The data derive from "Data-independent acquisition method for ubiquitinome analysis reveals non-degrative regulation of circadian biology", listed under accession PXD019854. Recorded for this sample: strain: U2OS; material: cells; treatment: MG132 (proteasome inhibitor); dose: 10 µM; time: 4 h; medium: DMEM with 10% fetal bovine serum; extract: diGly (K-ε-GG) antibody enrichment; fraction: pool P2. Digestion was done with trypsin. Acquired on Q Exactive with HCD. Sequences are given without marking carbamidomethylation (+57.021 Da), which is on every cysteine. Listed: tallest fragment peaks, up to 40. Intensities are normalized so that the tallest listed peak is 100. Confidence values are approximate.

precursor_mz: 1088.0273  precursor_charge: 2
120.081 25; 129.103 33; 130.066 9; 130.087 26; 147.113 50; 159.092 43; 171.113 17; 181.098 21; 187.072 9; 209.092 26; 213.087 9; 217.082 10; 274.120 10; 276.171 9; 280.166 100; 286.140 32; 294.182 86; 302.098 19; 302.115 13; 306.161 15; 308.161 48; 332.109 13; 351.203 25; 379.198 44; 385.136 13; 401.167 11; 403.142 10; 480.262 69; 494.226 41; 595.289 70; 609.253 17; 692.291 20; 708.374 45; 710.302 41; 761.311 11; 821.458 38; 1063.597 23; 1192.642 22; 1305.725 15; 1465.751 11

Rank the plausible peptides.
[-17.0265]-QPVADDTCLEK[+114.0429]LLDWFK
Certainty: secure, 99%

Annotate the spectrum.
120.081 imm(F); 129.103 y1-H2O; 130.087 y1-NH3; 147.113 y1; 159.092 imm(W); 171.113 int. VA; 181.098 a2; 187.072 int. AD; 209.092 b2; 217.082 int. DT; 274.120 int. CL; 276.171 y2-H2O; 280.166 a3; 286.140 int. VAD; 294.182 y2; 302.098 int. ADD; 302.115 int. DW; 308.161 b3; 332.109 int. DDT; 351.203 a4; 379.198 b4; 401.167 int. VADD; 480.262 y3; 494.226 b5; 595.289 y4; 609.253 b6; 692.291 b7-H2O; 708.374 y5; 710.302 b7; 821.458 y6; 1063.597 y7; 1192.642 y8; 1305.725 y9; 1465.751 y10